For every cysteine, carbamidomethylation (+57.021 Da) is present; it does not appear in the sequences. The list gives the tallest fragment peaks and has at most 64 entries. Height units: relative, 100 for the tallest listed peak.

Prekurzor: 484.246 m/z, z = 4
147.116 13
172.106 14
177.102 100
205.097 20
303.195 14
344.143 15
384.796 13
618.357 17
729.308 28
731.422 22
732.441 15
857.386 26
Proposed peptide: GFDAERDAAQAALDDLKK, probability 60%
Peak annotations:
ion	m/z
a2	177.102
y6	731.422
b2	205.097
y5	618.357
LDD internal	344.143

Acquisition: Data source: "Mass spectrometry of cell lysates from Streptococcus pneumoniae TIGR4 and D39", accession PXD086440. Species listed for the study: Streptococcus pneumoniae TIGR4 and Streptococcus pneumoniae D39. Proteins were subjected to digestion with trypsin. Run on Q Exactive HF.